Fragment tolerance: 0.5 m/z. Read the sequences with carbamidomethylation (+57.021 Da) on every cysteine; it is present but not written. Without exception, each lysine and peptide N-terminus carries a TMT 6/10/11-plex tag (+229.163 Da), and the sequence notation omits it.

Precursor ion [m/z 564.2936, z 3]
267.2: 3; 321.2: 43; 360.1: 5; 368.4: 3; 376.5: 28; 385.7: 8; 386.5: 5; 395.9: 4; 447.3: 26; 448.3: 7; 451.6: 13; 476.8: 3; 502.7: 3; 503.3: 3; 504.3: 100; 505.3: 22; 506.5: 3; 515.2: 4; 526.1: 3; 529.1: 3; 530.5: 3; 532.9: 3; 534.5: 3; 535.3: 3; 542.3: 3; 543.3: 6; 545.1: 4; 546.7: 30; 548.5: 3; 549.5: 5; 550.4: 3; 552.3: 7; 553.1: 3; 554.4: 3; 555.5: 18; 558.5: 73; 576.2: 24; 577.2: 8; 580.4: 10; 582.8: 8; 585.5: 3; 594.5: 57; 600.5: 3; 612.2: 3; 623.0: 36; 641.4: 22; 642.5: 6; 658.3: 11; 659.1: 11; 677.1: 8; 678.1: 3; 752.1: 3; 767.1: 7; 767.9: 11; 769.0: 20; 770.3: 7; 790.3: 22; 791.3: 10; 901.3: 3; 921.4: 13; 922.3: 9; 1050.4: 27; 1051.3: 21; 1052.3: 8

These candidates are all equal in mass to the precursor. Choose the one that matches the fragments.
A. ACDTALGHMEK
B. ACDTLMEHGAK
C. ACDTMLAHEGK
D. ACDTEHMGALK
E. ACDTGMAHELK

B, i.e. ACDTLMEHGAK.

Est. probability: 99%
Explained peaks:
504.3,y3
594.5,b8++
321.2,y4++
623.0,b9++
1050.4,b7
447.3,y2
576.2,b3
790.3,b5
505.3,y3 13C
641.4,y4
1051.3,b7 13C
921.4,b6
451.6,y6++
658.3,b10++
791.3,b5 13C
922.3,b6 13C
677.1,b4
577.2,b3 13C
385.7,y5++
770.3,y5
448.3,y2 13C
642.5,y4 13C
901.3,y6
678.1,b4 13C